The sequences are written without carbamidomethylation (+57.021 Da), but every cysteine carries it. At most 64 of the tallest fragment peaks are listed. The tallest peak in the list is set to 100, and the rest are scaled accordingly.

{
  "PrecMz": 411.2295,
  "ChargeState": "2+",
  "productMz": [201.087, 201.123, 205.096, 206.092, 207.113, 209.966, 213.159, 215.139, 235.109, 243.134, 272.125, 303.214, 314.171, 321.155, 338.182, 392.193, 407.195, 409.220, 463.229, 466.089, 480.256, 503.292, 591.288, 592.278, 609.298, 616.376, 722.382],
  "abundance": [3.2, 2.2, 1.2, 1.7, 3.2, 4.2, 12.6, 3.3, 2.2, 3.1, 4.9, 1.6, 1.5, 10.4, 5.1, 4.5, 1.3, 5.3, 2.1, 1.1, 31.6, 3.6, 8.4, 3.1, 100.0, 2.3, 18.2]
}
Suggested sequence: VIEAAYR
Estimated probability: 99%
Modifications: none | Mass error: +0.2 ppm | Measured neutral mass: 820.444 Da
Identified fragments: int. EA (201.087) | int. AY-CO (207.113) | b2 (213.159) | int. IE-CO (215.139) | int. AY (235.109) | int. IE (243.134) | int. EAA (272.125) | int. IEA (314.171) | y2-NH3 (321.155) | y2 (338.182) | y3-NH3 (392.193) | y3 (409.220) | y4-NH3 (463.229) | y4 (480.256) | y5-H2O (591.288) | y5 (609.298) | y6 (722.382)

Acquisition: The study covers Synechococcus sp. and Picosynechococcus sp. PCC 7002. Sample conditions: strain: PCC 7002; material: cells; medium: A+ medium, 37 °C, continuous light; treatment: biotin-phenol 2.5 mM 30 min then H2O2 10 mM 1 min (APEX2 labelling); extract: streptavidin enrichment of biotinylated proteins, on-bead trypsin digest. The proteins underwent trypsin digestion. The instrument was Q Exactive HF-X. Fragment peaks have been charge-reduced to 1+ wherever their charge could be determined.